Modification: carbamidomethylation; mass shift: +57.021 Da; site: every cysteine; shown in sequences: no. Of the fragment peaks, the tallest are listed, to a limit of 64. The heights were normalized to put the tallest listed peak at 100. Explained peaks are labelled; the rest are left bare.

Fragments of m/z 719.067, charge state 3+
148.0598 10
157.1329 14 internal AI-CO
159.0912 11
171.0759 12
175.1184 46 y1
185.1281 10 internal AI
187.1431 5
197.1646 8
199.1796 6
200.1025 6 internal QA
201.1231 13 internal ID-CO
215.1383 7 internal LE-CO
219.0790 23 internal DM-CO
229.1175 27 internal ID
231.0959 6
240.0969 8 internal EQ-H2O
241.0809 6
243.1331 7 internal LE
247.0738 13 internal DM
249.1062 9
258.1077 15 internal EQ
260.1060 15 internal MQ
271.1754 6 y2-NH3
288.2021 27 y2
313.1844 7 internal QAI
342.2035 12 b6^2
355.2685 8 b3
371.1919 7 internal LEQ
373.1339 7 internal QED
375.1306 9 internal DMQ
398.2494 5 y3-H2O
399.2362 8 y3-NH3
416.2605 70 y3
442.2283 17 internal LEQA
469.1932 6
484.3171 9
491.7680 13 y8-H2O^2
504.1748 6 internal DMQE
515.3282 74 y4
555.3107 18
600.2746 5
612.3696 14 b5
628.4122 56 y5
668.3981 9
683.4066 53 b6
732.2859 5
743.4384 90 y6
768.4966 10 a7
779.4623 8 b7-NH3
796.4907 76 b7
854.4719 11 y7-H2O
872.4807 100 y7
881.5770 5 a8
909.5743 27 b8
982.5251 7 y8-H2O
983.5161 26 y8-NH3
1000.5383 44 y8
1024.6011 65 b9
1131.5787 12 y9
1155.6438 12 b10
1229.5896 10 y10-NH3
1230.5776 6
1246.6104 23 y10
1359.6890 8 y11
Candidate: KILEQAIIDMQEDLVQLR
Conf.: 99%
Molecular formula: C94H163N25O30S; Explained intensity: 90%; Backbone bonds with an ion: 14 of 17; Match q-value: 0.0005; Observed mass: 2154.179 Da

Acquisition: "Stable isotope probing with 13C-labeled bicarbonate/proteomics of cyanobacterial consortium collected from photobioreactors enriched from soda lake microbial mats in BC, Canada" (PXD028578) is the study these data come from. organism=Phormidium sp. OSCR. Recorded for this sample: material: cell pellet; treatment: 13C-bicarbonate (2% 13C); setting: stirred photobioreactor, 16:8 h light:dark. Protease used: trypsin. Instrument = Q Exactive; fragmentation = HCD.